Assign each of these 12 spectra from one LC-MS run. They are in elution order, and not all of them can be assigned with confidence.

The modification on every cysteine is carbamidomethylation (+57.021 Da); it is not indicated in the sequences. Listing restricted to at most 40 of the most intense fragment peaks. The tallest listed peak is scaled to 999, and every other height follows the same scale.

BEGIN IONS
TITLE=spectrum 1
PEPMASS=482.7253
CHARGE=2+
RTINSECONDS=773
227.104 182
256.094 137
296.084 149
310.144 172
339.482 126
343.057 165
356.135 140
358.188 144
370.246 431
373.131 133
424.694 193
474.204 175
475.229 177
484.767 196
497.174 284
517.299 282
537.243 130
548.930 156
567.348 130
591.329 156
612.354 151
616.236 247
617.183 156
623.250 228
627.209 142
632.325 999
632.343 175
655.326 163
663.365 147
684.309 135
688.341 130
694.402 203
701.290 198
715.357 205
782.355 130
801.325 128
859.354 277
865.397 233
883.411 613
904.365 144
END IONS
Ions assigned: 370.246 = y(3)-H2O; 474.204 = precursor-NH3^2+; 517.299 = y(4); 632.325 = y(5)
Peptide matches:
1) ANM[+15.9949]DEQLK, strong, 90%
Mods: oxidation on M3 | Chemical formula: C38H65N11O16S | Error: +3.0 ppm | Bond coverage: 2 of 7 | Protein match: Phosphomethylpyrimidine synthase (thiC, B8GX84) | Species: Caulobacter vibrioides | Residues whose order the peaks leave open: A1-M3, E5-K8

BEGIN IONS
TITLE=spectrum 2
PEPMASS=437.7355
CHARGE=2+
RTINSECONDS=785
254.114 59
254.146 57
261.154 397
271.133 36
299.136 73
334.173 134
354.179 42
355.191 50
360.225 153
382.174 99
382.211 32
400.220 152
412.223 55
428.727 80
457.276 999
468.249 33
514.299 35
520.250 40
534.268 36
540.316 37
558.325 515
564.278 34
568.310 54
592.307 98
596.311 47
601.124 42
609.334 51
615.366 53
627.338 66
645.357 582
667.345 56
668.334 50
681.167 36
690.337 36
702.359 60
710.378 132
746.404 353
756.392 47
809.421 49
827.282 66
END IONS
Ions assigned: 261.154 = y(3); 299.136 = b(4)-H2O; 360.225 = y(4); 400.220 = y(9)-H2O^2+; 428.727 = precursor-H2O^2+; 457.276 = y(5); 540.316 = y(6)-H2O; 558.325 = y(6); 645.357 = y(7); 746.404 = y(8)
Peptide matches:
1) GATSTPVGGK, very strong, 99%
Mods: none | Chemical formula: C36H63N11O14 | Error: +1.0 ppm | Bond coverage: 6 of 9 | Protein match: Protein QmcA (CCNA_03485, A0A0H3CDE5) | Species: Caulobacter vibrioides | Residues whose order the peaks leave open: G1-A2, G8-K10

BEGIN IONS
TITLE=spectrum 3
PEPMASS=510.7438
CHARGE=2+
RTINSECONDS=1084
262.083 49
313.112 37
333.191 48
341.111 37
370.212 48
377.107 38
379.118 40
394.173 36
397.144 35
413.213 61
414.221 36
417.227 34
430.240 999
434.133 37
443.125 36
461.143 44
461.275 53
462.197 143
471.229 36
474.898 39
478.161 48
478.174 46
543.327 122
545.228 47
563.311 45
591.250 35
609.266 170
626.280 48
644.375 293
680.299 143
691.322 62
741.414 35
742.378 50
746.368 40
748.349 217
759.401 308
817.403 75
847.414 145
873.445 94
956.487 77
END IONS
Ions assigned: 262.083 = b(2); 333.191 = y(3); 377.107 = b(3); 413.213 = y(4)-NH3; 430.240 = y(4); 478.161 = b(4); 543.327 = y(5); 591.250 = b(5); 644.375 = y(6); 742.378 = y(7)-NH3; 759.401 = y(7); 873.445 = y(8)
Peptide matches:
1) M[+15.9949]NDTIPSAR, very strong, 99%
Mods: oxidation on M1 | Chemical formula: C40H69N13O16S | Error: +2.4 ppm | Bond coverage: 6 of 8 | Protein match: Phosphate import ATP-binding protein PstB (pstB, B8GYG4) | Species: Caulobacter vibrioides | Residues whose order the peaks leave open: S7-R9

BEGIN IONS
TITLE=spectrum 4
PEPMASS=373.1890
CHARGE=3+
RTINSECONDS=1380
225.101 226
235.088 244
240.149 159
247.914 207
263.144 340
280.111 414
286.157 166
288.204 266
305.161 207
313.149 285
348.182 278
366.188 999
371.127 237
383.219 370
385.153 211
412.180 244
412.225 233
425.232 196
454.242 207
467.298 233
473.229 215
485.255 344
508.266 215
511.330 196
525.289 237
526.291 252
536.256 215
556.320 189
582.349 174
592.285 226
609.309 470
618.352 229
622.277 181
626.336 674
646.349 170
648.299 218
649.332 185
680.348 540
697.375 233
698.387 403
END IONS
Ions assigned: 280.111 = a(2); 305.161 = y(6)-NH3^2+; 366.188 = y(3)-NH3; 383.219 = y(3); 508.266 = y(5)-NH3; 525.289 = y(5); 609.309 = y(6)-NH3; 626.336 = y(6); 680.348 = y(7)-NH3; 697.375 = y(7)
Peptide matches:
1) CFLATAAHAR, strong, 90%
Mods: only the fixed ones | Chemical formula: C48H76N16O13S | Error: -4.2 ppm | Bond coverage: 4 of 9 | Protein match: Exopolyphosphatase (ppx1, A0A0H3C928) | Species: Caulobacter vibrioides | Residues whose order the peaks leave open: C1-L3, H8-R10

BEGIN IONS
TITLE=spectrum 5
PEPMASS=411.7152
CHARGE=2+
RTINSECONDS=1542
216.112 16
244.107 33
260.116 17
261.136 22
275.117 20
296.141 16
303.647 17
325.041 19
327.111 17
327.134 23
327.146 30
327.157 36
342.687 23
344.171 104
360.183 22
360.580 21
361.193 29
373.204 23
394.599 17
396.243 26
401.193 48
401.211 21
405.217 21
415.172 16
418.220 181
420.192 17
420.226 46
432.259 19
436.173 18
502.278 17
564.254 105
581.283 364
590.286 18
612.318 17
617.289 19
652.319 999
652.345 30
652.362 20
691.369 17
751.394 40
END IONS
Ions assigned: 216.112 = int. GW-CO; 244.107 = int. GW; 344.171 = y(2)-NH3; 361.193 = y(2); 401.193 = y(3)-NH3; 405.217 = b(4); 418.220 = y(3); 564.254 = y(4)-NH3; 581.283 = y(4); 652.319 = y(5); 751.394 = y(6)
Peptide matches:
1) AVAYGWR, very strong, 99%
Mods: none | Chemical formula: C39H55N11O9 | Error: -3.1 ppm | Bond coverage: 5 of 6 | Protein match: DNA recombination protein RmuC homolog (CCNA_00272, A0A0H3C465) | Species: Caulobacter vibrioides | Residues whose order the peaks leave open: W6-R7

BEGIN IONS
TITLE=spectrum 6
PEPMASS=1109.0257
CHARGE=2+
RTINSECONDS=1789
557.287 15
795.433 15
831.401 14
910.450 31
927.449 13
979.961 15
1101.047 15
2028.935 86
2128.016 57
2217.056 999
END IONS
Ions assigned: 557.287 = y(6); 795.433 = b(7); 910.450 = b(8); 927.449 = y(10); 2028.935 = b(20); 2128.016 = b(21); 2217.056 = precursor
Peptide matches:
1) RGPYALHDPAPDGSPEPEAAVA, strong, 90%
Mods: none | Chemical formula: C97H145N27O33 | Error: -5.8 ppm | Bond coverage: 6 of 21 | Protein match: Cytochrome bd-type quinol oxidase, subunit 1 cydA (cydA, A0A0H3C6B6) | Species: Caulobacter vibrioides | Residues whose order the peaks leave open: R1-H7, P9-D12, G13-E16, P17-A20

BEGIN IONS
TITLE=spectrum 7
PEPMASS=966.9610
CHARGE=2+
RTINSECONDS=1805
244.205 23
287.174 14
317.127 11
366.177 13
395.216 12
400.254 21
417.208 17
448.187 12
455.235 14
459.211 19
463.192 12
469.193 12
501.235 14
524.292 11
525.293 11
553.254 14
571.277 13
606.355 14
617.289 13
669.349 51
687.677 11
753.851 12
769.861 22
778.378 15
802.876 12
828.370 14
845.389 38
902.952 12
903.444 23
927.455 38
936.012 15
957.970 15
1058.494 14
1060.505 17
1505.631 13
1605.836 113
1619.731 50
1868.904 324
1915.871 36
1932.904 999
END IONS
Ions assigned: 395.216 = y(3)-CH4SO; 459.211 = y(3); 524.292 = b(6)-H2O; 669.349 = y(5); 845.389 = y(15)^2+; 957.970 = precursor-H2O^2+; 1058.494 = y(9); 1932.904 = precursor
Peptide matches:
1) SGVAINGFEGGQM[+15.9949]PLHM[+15.9949]R, weak, 60%

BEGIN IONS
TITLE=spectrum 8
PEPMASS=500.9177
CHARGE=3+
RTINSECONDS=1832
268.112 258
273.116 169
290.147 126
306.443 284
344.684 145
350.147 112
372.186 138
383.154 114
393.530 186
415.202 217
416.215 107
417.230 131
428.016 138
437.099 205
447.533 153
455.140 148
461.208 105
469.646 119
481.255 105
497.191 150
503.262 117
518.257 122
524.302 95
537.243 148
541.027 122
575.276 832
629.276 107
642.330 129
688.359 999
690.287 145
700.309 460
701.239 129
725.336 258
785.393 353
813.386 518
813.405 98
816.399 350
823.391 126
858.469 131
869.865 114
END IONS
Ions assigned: 273.116 = y(2)-NH3; 290.147 = y(2); 344.684 = y(6)^2+; 372.186 = y(3)-NH3; 518.257 = y(4); 575.276 = y(5); 688.359 = y(6); 700.309 = b(7); 785.393 = a(8); 813.386 = b(8); 858.469 = y(8)
Peptide matches:
1) AAYHEAGLLGEVDR, strong, 90%
Mods: none | Chemical formula: C65H101N19O22 | Error: -3.7 ppm | Bond coverage: 6 of 13 | Protein match: tRNA-dihydrouridine(20/20a) synthase (dusA, A0A0H3C7X0) | Species: Caulobacter vibrioides | Residues whose order the peaks leave open: A1-A6, E11-V12, D13-R14

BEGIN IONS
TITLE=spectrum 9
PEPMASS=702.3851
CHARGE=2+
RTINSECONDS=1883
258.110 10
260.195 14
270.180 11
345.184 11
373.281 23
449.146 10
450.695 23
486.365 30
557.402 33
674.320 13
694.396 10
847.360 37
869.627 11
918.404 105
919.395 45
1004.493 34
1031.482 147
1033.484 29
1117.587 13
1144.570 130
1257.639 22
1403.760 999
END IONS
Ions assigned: 260.195 = y(2); 373.281 = y(3); 450.695 = b(8)-H2O^2+; 486.365 = y(4); 557.402 = y(5); 847.360 = b(7); 918.404 = b(8); 1031.482 = b(9); 1144.570 = b(10); 1257.639 = b(11); 1403.760 = precursor
Peptide matches:
1) MTREEAEAILIK, strong, 90%
Mods: none | Chemical formula: C60H106N16O20S | Error: +4.7 ppm | Bond coverage: 5 of 11 | Protein match: Tetratricopeptide repeat family protein (CCNA_00141, A0A0H3C4K3) | Species: Caulobacter vibrioides | Residues whose order the peaks leave open: M1-E7

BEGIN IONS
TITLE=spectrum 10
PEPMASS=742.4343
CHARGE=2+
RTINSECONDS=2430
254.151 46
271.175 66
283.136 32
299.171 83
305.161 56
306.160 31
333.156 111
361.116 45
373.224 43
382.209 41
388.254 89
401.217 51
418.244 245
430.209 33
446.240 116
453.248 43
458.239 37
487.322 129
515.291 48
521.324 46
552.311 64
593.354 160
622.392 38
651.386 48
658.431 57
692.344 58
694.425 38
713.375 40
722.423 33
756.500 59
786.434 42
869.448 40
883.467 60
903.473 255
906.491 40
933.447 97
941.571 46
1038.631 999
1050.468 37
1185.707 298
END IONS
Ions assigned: 271.175 = a(4); 299.171 = b(4); 333.156 = int. GGAF; 382.209 = int. PGQV; 388.254 = y(4); 418.244 = a(5); 430.209 = int. FPGQ; 446.240 = b(5); 453.248 = int. PGQVA; 487.322 = y(5); 552.311 = int. PGQVAV; 593.354 = y(12)^2+; 756.500 = y(8); 941.571 = y(10); 1038.631 = y(11); 1185.707 = y(12)
Peptide matches:
1) IGGAFPGQVAVVALGK, strong, 90%
Mods: none | Chemical formula: C69H114N18O18 | Error: -1.2 ppm | Bond coverage: 6 of 15 | Protein match: Bifunctional glutamine synthetase adenylyltransferase/adenylyl-removing enzyme (glnE, Q9A4S7) | Species: Caulobacter vibrioides | Residues whose order the peaks leave open: I1-A4, G7-Q8, V9-V11, A13-K16

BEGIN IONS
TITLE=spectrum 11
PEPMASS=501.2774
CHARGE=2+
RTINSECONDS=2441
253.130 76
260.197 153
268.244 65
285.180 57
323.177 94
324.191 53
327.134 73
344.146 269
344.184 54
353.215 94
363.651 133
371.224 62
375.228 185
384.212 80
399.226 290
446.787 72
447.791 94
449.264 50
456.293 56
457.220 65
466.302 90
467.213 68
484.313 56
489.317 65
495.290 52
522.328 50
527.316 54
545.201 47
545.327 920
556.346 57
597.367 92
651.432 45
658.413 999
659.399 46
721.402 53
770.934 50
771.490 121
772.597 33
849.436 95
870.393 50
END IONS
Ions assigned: 344.146 = b(3); 375.228 = y(3); 399.226 = int. DAVI; 658.413 = y(6)
Peptide matches:
1) IDDAVIVEK, moderate, 65%

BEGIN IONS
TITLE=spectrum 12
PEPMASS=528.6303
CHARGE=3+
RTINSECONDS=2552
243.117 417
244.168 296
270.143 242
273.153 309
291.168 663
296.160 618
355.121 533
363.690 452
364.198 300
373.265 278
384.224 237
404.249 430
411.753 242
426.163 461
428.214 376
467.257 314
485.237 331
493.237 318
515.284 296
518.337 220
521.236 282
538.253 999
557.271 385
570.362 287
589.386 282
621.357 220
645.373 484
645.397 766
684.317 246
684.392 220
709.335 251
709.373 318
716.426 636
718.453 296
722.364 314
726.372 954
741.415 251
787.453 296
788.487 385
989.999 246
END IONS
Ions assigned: 273.153 = y(3)-H2O; 291.168 = y(3); 355.121 = b(4)-NH3; 404.249 = y(4); 426.163 = b(5)-NH3; 538.253 = b(6)-H2O; 570.362 = y(6)-H2O; 645.397 = y(7); 716.426 = y(8); 726.372 = b(8); 787.453 = y(9)
Peptide matches:
1) QEGGALIGAAAGALLGSK, strong, 90%
Mods: none | Chemical formula: C68H118N20O23 | Error: +0.8 ppm | Bond coverage: 6 of 17 | Protein match: 17 kDa surface antigen (CCNA_00359, A0A0H3C5P3) | Species: Caulobacter vibrioides | Residues whose order the peaks leave open: Q1-G8, G12-L14, G16-K18

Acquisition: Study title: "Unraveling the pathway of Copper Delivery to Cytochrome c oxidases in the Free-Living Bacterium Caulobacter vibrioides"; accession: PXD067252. The biological source of the sample is Caulobacter vibrioides NA1000. Experimental condition: strain: NA1000; material: whole cells. The proteins underwent trypsin digestion. For these measurements the instrument was timsTOF Pro.